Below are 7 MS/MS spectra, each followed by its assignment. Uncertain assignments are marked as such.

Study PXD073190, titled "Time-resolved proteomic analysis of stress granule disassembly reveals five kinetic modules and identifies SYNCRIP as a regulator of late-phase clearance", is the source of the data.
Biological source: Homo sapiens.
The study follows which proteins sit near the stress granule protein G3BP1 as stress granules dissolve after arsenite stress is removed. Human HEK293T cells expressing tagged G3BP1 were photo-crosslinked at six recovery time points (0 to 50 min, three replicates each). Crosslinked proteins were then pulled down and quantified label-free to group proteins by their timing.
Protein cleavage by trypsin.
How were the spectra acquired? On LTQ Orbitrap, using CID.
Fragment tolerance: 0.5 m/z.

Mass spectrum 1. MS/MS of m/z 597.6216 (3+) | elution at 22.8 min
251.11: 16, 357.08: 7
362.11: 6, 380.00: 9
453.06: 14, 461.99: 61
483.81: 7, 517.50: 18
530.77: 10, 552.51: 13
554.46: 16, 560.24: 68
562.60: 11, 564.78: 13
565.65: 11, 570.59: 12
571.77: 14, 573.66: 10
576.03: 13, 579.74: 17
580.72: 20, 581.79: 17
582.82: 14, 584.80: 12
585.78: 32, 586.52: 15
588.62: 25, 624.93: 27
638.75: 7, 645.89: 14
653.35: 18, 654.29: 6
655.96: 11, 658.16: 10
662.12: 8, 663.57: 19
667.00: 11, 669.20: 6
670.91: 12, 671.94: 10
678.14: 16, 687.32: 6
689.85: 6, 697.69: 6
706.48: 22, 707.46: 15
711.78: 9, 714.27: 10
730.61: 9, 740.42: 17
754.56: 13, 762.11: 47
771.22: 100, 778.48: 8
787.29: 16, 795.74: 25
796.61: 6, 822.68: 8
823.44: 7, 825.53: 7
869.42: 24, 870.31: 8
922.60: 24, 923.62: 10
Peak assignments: 771.22 is y14^2+; 560.24 is y15^3+; 461.99 is y9^2+; 762.11 is y14-H2O^2+; 922.60 is y9; 869.42 is b7; 706.48 is y13^2+; 653.35 is y6; 740.42 is b6; 678.14 is y12^2+; 251.11 is b2; 754.56 is y7; 923.62 is y9 13C; 870.31 is b7 13C; 778.48 is b14-H2O^2+; 483.81 is b8^2+; 825.53 is y8; 654.29 is y6 13C
Best match: IHEGC[Carbamidomethyl]E[Methyl]EPATHNALAK (0.65); alternatively IHEGC[Carbamidomethyl]EE[Methyl]PATHNALAK (0.15); alternatively IHE[Methyl]GC[Carbamidomethyl]EEPATHNALAK (0.05)
Same sequence; the site is what is uncertain.

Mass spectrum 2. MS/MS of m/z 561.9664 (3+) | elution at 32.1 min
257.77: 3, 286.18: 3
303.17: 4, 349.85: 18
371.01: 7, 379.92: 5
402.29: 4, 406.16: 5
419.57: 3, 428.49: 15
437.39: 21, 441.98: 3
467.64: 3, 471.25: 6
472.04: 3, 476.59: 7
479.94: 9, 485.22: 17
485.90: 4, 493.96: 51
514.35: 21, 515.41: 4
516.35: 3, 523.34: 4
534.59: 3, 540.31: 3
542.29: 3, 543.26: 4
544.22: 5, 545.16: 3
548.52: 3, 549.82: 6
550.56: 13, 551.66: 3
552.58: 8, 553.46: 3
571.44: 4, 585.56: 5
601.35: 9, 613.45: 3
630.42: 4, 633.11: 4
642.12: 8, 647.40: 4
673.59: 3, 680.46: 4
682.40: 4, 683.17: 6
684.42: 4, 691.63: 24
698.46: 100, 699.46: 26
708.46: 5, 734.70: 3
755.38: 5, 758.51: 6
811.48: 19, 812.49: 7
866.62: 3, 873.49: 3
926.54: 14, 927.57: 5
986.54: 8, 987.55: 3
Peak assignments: 698.46 is y6; 493.96 is b8^2+; 699.46 is y6 13C; 691.63 is y12^2+; 437.39 is b7^2+; 514.35 is y4; 811.48 is y7; 349.85 is y6^2+; 485.22 is b8-H2O^2+ or b8-NH3^2+; 428.49 is b7-H2O^2+ or y11^3+; 926.54 is y8; 601.35 is y5; 986.54 is b8; 642.12 is y11^2+; 812.49 is y7 13C; 758.51 is b6; 927.57 is y8 13C; 402.29 is b3; 515.41 is y4 13C; 630.42 is b5; 303.17 is b2; 542.29 is b9^2+; 873.49 is b7; 987.55 is b8 13C
Best match: C[Propionamide]KVNNKDLPSPIER (0.75)

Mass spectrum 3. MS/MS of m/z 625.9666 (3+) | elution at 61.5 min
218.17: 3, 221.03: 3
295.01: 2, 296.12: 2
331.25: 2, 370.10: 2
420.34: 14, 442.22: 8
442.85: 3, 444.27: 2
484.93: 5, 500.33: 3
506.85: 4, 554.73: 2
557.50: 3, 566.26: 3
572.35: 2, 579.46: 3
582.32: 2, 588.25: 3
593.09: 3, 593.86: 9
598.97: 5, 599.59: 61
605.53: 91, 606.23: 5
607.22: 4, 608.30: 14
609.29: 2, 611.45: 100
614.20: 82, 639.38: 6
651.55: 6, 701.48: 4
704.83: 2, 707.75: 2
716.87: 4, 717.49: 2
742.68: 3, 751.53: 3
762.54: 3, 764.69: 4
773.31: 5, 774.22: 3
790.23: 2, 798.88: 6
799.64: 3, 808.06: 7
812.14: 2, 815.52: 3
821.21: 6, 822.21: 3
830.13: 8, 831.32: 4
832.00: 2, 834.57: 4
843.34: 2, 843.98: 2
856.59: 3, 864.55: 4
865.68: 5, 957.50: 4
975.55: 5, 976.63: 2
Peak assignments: none made
Best match: unassigned

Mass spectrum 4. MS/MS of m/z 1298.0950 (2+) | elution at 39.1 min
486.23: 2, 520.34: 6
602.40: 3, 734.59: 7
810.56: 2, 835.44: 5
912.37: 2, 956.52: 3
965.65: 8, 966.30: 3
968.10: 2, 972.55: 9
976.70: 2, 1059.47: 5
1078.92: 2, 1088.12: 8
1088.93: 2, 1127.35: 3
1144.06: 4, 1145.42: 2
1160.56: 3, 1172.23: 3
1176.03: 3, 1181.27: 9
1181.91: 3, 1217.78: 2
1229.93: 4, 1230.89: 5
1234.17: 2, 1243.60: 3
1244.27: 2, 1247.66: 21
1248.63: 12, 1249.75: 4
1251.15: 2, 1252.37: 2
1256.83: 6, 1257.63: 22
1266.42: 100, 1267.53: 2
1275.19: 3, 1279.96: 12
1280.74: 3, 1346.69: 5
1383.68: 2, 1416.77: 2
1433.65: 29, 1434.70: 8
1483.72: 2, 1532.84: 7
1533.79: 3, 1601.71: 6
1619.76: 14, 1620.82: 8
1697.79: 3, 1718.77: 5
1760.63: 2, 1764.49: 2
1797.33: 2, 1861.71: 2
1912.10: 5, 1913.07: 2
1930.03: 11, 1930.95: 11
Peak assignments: 1433.65 is y15; 1247.66 is y13; 1619.76 is y17; 1248.63 is y13 13C; 1930.95 is y20 13C; 1930.03 is y20; 1181.27 is y24^2+; 972.55 is y10; 1434.70 is y15 13C; 1620.82 is y17 13C; 965.65 is y20^2+; 1532.84 is y16; 734.59 is y8; 520.34 is y6; 1059.47 is y11; 835.44 is y9; 1912.10 is y20-H2O; 1346.69 is y14; 956.52 is y20-H2O^2+; 1172.23 is y24-H2O^2+; 1160.56 is y12; 1533.79 is y16 13C; 1416.77 is y15-NH3; 810.56 is y17^2+; 1145.42 is b11-NH3
Best match: M[Oxidation]SGE[Methyl]C[Carbamidomethyl]APNVSVSVSTSHTTISGGGSR (0.75)

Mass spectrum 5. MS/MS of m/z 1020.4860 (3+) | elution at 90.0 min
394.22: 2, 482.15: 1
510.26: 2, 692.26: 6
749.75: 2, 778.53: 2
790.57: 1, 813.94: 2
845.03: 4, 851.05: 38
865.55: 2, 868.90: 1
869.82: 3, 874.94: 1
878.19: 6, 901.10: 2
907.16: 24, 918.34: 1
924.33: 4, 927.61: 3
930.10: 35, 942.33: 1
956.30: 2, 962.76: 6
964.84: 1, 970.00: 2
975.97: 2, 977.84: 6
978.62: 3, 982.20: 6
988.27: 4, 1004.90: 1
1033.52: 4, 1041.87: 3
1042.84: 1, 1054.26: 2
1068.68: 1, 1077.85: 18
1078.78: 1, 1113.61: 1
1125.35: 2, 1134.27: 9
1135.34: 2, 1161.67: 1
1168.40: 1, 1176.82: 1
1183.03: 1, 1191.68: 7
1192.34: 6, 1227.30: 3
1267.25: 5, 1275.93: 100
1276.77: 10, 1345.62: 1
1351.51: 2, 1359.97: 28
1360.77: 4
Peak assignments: 1275.93 is y23^2+; 851.05 is y23^3+; 930.10 is y26-H3PO4^3+; 1359.97 is y25^2+; 907.16 is y25^3+; 1077.85 is y19^2+; 1134.27 is y20^2+; 1191.68 is y21^2+; 878.19 is y15^2+; 962.76 is y26^3+; 927.61 is y16^2+; 1227.30 is y22^2+; 813.94 is y14^2+; 510.26 is b5; 778.53 is y7
Best match: SSS[Phospho]PAPADIAQTVQEDLRTFSWASVTSK (0.60); alternatively S[Phospho]SSPAPADIAQTVQEDLRTFSWASVTSK (0.20); alternatively SS[Phospho]SPAPADIAQTVQEDLRTFSWASVTSK (0.15)
Same sequence; the site is what is uncertain.

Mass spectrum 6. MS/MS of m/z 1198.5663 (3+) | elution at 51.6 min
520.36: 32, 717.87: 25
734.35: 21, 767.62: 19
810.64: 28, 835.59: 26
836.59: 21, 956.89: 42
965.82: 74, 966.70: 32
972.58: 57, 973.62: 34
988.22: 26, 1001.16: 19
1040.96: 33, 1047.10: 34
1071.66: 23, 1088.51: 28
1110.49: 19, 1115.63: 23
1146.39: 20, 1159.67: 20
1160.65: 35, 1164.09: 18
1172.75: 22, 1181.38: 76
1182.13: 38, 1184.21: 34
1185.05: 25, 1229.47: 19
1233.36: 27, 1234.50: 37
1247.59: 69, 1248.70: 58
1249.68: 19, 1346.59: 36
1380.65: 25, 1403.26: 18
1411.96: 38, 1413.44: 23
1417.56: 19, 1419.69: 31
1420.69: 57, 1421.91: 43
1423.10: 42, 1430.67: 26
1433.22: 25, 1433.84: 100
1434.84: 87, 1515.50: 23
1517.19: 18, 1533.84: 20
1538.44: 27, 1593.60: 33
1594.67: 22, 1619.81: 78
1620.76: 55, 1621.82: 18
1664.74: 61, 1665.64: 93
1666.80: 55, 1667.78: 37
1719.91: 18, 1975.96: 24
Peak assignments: 1433.84 is y15; 1434.84 is y15 13C; 1619.81 is y17; 1181.38 is y24^2+; 965.82 is y20^2+; 1247.59 is y13; 1664.74 is b15; 1248.70 is y13 13C; 972.58 is y10; 1620.76 is y17 13C; 1411.96 is y28^2+; 1346.59 is y14; 1160.65 is y12; 973.62 is y10 13C; 1593.60 is b14; 520.36 is y6; 1419.69 is b13; 810.64 is y17^2+; 1088.51 is y22^2+; 1233.36 is b11; 988.22 is b18^2+; 1430.67 is b27^2+; 835.59 is y9; 1115.63 is b21-H2O^2+; 1594.67 is b14 13C; 734.35 is y8; 1146.39 is b10; 1229.47 is y13-H2O; 1001.16 is y21^2+
Best match: TLLEGEESRMSGEC[Propionamide]APNVSVSVSTSHTTISGGGSR (0.40)

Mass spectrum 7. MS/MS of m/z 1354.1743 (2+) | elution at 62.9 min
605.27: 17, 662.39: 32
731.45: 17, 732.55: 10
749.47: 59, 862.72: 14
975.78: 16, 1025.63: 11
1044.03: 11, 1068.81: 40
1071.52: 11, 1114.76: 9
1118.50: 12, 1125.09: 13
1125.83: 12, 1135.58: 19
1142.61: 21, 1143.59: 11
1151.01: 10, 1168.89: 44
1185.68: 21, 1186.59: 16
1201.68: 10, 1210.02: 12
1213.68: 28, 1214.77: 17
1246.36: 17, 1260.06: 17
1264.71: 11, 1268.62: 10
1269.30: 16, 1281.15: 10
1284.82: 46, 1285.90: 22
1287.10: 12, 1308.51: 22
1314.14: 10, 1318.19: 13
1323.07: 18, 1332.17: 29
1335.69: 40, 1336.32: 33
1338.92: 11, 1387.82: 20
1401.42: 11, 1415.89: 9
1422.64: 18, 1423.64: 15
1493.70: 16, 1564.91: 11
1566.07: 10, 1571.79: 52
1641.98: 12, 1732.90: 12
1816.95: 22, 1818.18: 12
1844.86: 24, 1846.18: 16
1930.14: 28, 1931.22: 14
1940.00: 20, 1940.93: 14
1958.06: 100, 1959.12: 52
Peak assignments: 1958.06 is b19; 749.47 is y7; 1571.79 is b16; 1959.12 is b19 13C; 1284.82 is b13; 1168.89 is y22^2+; 1068.81 is y20^2+; 662.39 is y6; 1213.68 is b12; 1844.86 is b18; 1285.90 is b13 13C; 1816.95 is a18; 1142.61 is b11; 1185.68 is a12; 1940.00 is b19-H2O; 1135.58 is y10; 1422.64 is y13; 731.45 is y7-H2O; 605.27 is y5; 1214.77 is b12 13C; 1493.70 is y14; 1423.64 is y13 13C; 1940.93 is b19-H2O 13C; 1125.09 is y21^2+; 1118.50 is y10-NH3; 1564.91 is y15; 1071.52 is b10; 1143.59 is b11 13C; 1264.71 is y11; 1268.62 is y24^2+; 1566.07 is y15 13C; 732.55 is y7-H2O 13C
Best match: VATVSLPRSC[Carbamidomethyl]AAAGTEC[Carbamidomethyl]LISGWGNTK as its M+1 isotope (0.99)